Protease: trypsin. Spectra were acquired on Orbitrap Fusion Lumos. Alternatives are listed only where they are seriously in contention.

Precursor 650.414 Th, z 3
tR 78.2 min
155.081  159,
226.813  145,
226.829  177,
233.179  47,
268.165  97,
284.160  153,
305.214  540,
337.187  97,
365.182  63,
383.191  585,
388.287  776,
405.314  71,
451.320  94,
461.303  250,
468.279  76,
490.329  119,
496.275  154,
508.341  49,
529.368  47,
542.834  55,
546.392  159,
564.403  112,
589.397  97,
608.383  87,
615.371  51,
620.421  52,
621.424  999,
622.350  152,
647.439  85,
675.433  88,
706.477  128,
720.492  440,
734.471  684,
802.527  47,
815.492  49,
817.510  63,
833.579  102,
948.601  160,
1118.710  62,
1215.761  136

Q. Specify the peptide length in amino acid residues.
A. Its length is 13 residues.

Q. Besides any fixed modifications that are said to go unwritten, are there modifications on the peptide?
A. Yes, this peptide has a TMTpro tag on K4 and a TMTpro tag on K12.

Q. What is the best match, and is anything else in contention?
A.
1) STLK(tmtpro)PGLDLVGK(tmtpro)I: secure

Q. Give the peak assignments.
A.
ion	m/z
y3	621.42
b4	734.47
int. PGLD	383.19
tag ion	305.21
y4	720.49
y6	948.60
y2-H2O	546.39
int. PGLDL	496.28
b3-H2O	284.16
y9	1215.76
a4	706.48
y2	564.40
y5	833.58
int. PGL	268.17
int. VGK(tmtpro)	589.40
y9++	608.38
int. TLK(tmtpro)	647.44
y8	1118.71
b9++	615.37